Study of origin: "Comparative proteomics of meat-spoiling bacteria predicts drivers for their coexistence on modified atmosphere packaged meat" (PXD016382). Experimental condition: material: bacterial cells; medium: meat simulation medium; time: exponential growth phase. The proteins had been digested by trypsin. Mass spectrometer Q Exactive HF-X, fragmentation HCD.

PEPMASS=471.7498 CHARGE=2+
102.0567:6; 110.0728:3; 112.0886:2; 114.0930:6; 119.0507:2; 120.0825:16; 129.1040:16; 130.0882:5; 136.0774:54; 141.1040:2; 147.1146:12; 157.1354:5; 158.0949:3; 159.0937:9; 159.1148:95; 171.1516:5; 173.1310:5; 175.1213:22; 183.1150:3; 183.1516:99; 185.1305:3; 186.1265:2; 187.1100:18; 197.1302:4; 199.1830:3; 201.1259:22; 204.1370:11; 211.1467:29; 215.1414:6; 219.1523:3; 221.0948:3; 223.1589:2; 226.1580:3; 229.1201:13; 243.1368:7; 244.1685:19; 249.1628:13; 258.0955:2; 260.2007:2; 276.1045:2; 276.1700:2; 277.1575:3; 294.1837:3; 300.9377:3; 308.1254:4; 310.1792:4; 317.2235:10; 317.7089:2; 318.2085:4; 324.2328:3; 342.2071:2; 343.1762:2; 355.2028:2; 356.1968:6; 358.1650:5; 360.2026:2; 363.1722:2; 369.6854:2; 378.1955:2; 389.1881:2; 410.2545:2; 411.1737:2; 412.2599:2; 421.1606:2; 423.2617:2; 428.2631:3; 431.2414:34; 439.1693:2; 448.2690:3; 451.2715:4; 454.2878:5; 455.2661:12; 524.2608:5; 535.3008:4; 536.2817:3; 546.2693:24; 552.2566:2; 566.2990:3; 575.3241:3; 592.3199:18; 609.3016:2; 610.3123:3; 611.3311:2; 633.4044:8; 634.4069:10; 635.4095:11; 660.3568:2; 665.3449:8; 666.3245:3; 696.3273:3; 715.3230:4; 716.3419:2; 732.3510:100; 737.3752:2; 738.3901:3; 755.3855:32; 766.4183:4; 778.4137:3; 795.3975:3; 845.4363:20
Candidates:
1. PIWDANAR - 98%
PTMs: none
Elemental formula: C42H63N13O12
Theoretical neutral mass: 941.4719 Da
Error: +13.9 ppm
Bond coverage: 6 of 7
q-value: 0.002
Measured neutral mass: 941.485 Da
Specificity: one end was not made by the enzyme
Residues the ladder does not order: N6-A7
Assignments:
| m/z | ion |
|---|---|
| 112.09 | immonium R-NH3 |
| 158.09 | y1-NH3 |
| 159.09 | immonium W |
| 175.12 | y1 |
| 183.15 | a2 |
| 211.15 | b2 |
| 343.18 | y3-NH3 |
| 358.17 | y6-NH3^2 |
| 360.20 | y3 |
| 431.24 | y4 |
| 546.27 | y5 |
| 715.32 | y6-NH3 |
| 732.35 | y6 |
| 845.44 | y7 |
Probable second peptide in the scan: SVYGSMLGK [z=2] - y1 147.11, b2 187.11, y2 204.14, y3 317.22, y5 535.30, y6 592.32, y7 755.39